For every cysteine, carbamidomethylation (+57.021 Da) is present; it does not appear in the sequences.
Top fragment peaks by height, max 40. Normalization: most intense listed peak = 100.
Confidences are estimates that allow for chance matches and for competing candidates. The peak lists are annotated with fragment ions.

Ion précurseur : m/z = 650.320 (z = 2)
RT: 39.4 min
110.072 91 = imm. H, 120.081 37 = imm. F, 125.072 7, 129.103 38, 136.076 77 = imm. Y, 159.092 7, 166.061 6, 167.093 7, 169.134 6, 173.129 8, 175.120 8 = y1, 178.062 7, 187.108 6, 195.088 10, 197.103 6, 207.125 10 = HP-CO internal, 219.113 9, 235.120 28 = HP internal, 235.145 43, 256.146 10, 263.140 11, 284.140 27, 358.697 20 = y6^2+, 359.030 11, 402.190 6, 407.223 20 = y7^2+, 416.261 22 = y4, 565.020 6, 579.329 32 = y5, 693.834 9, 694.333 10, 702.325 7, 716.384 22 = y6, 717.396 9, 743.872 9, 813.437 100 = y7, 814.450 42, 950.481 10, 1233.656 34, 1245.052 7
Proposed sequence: DFSHPHYLAGR (90%)
Modified residues: none | Monoisotopic mass: 1298.6156 Da | Explained intensity: 56% | Bond coverage: 5 of 10 | Taxon: Homo sapiens | Observed mass: 1298.625 Da | Residues whose order the peaks leave open: D1-H4, L8-G10

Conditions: The sample under study is from Homo sapiens. Fragmentation technique: HCD.